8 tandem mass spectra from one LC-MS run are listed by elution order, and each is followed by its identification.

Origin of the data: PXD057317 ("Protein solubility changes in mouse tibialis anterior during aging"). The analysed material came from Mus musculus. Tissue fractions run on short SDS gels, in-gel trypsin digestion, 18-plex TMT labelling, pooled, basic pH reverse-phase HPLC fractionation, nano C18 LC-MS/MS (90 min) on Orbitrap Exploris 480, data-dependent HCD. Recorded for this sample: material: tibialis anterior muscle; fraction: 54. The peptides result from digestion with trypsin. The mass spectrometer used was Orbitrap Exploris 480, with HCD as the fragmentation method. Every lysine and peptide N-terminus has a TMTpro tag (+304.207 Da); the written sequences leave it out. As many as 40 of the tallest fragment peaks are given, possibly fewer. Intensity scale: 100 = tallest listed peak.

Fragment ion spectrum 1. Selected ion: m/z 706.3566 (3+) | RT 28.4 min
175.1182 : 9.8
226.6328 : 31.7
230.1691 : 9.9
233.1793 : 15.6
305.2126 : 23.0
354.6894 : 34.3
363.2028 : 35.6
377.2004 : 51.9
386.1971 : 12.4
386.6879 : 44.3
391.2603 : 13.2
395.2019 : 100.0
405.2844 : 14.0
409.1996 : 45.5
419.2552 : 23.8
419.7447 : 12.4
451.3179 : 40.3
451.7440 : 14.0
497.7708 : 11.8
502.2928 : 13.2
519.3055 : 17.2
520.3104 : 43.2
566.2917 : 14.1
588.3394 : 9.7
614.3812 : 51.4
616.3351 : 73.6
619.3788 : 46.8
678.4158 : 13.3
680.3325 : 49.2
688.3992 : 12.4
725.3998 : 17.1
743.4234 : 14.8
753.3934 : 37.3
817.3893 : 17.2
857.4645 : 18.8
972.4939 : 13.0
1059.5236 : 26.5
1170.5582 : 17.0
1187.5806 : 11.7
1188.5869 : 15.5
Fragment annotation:
451.3179  y1
614.3812  y2
743.4234  y3
857.4645  y4
972.4939  y5
1059.5236  y6
1187.5806  y7
419.2552  b1
566.2917  b2
680.3325  b3
817.3893  b4
409.1996  b4++
1170.5582  y7-NH3
502.2928  b2-CH4SO
616.3351  b3-CH4SO
753.3934  b4-CH4SO
391.2603  a1
305.2126  whole tag
1188.5869  y7 13C
Best candidate: NM(ox)NHIQSDNEYK - 99%
Mods: oxidation on M2
Formula: C77[13C]14H143N21[15N]4O30S
Error: -1.2 ppm
Intensity explained: 48%
Cleavages seen: 11 of 11

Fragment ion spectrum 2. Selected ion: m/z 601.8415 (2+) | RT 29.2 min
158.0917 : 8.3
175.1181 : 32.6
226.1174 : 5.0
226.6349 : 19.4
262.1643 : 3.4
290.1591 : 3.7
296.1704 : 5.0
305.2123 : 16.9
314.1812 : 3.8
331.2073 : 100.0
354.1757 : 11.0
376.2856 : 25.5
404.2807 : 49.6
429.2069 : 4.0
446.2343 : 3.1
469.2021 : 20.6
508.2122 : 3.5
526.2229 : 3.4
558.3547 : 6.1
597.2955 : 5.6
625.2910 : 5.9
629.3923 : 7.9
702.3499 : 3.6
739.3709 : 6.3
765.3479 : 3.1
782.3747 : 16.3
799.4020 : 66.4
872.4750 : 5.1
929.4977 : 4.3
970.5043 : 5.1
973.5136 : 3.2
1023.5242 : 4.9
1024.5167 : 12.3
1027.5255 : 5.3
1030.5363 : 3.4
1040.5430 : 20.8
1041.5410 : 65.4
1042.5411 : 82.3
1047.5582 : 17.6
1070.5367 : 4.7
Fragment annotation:
175.1181  y1
331.2073  y3
446.2343  y4
702.3499  y7
799.4020  y8
404.2807  b1
558.3547  b3
629.3923  b4
872.4750  b6
929.4977  b7
158.0917  y1-NH3
314.1812  y3-NH3
429.2069  y4-NH3
782.3747  y8-NH3
376.2856  a1
226.1174  PGA internal
354.1757  PGAQ internal
469.2021  PGAQD internal
526.2229  PGAQDG internal
305.2123  whole tag
Best candidate: VPGAQDGVR - 99%
Mods: only the fixed ones
Formula: C45[13C]7H88N14[15N]2O16
Error: -4.6 ppm
Intensity explained: 58%
Cleavages seen: 8 of 8

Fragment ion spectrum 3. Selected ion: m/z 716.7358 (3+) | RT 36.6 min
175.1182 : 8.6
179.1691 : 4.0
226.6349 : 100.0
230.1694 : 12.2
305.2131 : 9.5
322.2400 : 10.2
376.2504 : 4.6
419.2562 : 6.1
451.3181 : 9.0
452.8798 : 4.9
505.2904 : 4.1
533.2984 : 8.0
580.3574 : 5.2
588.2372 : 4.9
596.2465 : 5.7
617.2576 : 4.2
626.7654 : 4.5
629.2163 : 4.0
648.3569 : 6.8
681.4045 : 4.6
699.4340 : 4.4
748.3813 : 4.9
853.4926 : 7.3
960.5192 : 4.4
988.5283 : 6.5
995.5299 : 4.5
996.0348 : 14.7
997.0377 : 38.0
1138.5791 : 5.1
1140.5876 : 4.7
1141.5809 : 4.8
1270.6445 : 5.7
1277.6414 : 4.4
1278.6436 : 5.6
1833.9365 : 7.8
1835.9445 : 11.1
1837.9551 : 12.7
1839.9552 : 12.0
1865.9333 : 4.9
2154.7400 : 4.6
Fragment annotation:
451.3181  y1
580.3574  y2
681.4045  y3
853.4926  y5
376.2504  b1
505.2904  b2
748.3813  b4
648.3569  b6++
305.2131  whole tag
Best candidate: AENEKDATTEK - 90%
Mods: only the fixed ones
Formula: C73[13C]21H157N17[15N]6O32
Error: -1.7 ppm
Intensity explained: 14%
Cleavages seen: 7 of 10

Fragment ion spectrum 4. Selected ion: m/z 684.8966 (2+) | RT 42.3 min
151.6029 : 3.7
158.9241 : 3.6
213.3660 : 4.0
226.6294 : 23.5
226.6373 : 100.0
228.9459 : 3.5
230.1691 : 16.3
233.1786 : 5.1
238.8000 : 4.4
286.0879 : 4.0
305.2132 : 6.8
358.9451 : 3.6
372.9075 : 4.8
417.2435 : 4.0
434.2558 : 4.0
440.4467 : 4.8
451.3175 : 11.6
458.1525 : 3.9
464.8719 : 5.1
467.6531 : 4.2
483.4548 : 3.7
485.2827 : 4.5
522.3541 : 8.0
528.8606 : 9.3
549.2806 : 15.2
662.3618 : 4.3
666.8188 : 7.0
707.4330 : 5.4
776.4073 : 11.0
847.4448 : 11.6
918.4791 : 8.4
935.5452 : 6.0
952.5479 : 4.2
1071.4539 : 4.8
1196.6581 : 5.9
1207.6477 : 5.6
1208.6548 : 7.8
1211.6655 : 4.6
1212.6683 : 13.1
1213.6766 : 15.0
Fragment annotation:
451.3175  y1
522.3541  y2
707.4330  y4
935.5452  y6
434.2558  b1
549.2806  b2
662.3618  b3
776.4073  b4
847.4448  b5
918.4791  b6
305.2132  whole tag
Best candidate: EDINAAK - 99%
Mods: only the fixed ones
Formula: C47[13C]14H103N11[15N]4O19
Error: -8.7 ppm
Intensity explained: 25%
Cleavages seen: 6 of 6

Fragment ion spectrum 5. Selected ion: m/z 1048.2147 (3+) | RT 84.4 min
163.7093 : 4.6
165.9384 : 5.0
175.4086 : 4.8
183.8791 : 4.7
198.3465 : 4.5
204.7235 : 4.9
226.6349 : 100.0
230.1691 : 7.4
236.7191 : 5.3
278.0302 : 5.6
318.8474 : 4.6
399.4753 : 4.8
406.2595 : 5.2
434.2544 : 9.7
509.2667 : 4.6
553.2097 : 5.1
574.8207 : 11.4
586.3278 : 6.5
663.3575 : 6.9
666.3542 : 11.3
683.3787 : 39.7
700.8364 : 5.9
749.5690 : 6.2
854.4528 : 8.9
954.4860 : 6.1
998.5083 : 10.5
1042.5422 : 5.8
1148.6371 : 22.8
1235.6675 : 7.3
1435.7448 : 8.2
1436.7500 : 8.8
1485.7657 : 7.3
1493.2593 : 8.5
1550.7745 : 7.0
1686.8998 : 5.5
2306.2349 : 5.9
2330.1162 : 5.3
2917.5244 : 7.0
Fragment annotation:
586.3278  y6
683.3787  y7
1148.6371  y12
574.8207  y12++
1235.6675  y13
1435.7448  y15
1550.7745  y16
434.2544  b1
663.3575  b4
854.4528  b11++
954.4860  b13++
666.3542  y7-NH3
406.2595  a1
1042.5422  prec-NH3+++
509.2667  PPGLGS internal
1436.7500  y15 13C
Best candidate: EAGTAPAKEEDEASPPSALPPGLGSR - 90%
Mods: only the fixed ones
Formula: C123[13C]14H222N32[15N]4O47
Error: -6.9 ppm
Intensity explained: 43%
Cleavages seen: 8 of 25

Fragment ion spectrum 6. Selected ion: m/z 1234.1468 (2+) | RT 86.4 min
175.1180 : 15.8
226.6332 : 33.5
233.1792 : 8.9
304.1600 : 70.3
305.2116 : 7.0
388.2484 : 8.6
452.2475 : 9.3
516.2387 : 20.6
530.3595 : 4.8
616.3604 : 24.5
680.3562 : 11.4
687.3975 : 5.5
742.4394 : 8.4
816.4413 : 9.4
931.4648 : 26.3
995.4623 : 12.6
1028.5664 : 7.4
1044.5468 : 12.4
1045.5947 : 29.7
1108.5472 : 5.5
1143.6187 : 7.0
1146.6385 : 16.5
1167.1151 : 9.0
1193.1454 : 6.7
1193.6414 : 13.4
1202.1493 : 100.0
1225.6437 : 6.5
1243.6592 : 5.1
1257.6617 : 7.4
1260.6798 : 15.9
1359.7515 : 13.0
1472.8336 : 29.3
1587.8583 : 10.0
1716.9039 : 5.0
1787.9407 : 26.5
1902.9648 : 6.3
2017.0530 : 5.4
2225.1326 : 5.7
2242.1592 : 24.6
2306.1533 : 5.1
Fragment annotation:
175.1180  y1
304.1600  y2
516.2387  y4
1045.5947  y6
1146.6385  y7
1260.6798  y8
1359.7515  y9
1472.8336  y10
1587.8583  y11
1716.9039  y12
1787.9407  y13
1902.9648  y14
452.2475  b1
680.3562  b3
995.4623  b6
1108.5472  b7
1028.5664  y6-NH3
1243.6592  y8-NH3
616.3604  b3-CH4SO
687.3975  b4-CH4SO
816.4413  b5-CH4SO
931.4648  b6-CH4SO
1044.5468  b7-CH4SO
1143.6187  b8-CH4SO
1257.6617  b9-CH4SO
1202.1493  prec-CH4SO++
1225.6437  prec-NH3++
530.3595  PK internal
742.4394  PKPD internal
305.2116  whole tag
Best candidate: M(ox)LDAEDIVNTPKPDER - 99%
Mods: oxidation on M1
Formula: C93[13C]14H177N23[15N]4O36S
Error: -5.3 ppm
Intensity explained: 81%
Cleavages seen: 13 of 15

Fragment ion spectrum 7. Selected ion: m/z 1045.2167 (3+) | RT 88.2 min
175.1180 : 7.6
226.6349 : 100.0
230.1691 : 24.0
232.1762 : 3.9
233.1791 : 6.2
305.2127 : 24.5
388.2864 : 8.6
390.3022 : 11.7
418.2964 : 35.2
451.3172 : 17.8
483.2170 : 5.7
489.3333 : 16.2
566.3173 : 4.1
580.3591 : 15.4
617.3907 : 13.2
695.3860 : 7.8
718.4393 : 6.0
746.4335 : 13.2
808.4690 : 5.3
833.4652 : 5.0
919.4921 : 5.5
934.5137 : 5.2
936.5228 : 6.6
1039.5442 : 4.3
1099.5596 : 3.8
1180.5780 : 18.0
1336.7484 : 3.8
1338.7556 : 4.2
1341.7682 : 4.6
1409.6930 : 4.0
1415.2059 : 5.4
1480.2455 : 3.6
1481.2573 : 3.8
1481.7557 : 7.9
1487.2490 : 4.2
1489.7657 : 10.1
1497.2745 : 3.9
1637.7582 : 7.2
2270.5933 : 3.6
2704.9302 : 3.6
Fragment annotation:
451.3172  y1
580.3591  y2
695.3860  y3
808.4690  y4
936.5228  y5
418.2964  b1
489.3333  b2
617.3907  b3
746.4335  b4
833.4652  b5
934.5137  b6
1180.5780  b8
1637.7582  b12
1099.5596  b14++
919.4921  y5-NH3
390.3022  a1
718.4393  a4
1039.5442  prec-NH3+++
305.2127  whole tag
Best candidate: LAQESTMDVENDKQQLDEK - 99%
Mods: only the fixed ones
Formula: C114[13C]21H224N28[15N]6O47S
Error: -4.7 ppm
Intensity explained: 50%
Cleavages seen: 13 of 18

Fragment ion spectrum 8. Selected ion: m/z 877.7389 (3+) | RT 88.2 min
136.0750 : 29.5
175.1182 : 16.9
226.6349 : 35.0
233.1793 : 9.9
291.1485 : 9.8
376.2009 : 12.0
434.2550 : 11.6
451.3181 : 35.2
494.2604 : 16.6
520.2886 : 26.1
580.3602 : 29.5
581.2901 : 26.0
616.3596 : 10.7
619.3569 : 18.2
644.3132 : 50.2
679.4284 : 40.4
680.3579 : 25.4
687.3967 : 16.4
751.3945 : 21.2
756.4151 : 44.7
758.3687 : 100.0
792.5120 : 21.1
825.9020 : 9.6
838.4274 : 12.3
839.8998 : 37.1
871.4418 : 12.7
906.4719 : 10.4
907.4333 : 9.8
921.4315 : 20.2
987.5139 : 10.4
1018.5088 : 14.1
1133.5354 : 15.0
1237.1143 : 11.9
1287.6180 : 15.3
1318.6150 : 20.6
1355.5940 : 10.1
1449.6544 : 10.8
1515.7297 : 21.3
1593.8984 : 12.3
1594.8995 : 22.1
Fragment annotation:
175.1182  y1
520.2886  y4
619.3569  y5
756.4151  y6
871.4418  y7
1018.5088  y8
1133.5354  y9
1318.6150  y11
1449.6544  y12
434.2550  b1
581.2901  b2
680.3579  b3
751.3945  b4
838.4274  b5
616.3596  b3-CH4SO
687.3967  b4-CH4SO
Best candidate: EM(ox)VASSQEMGQDFDHVTMLR - 99%
Mods: oxidation on M2
Formula: C103[13C]7H176N28[15N]2O38S3
Error: -5.7 ppm
Intensity explained: 34%
Cleavages seen: 14 of 19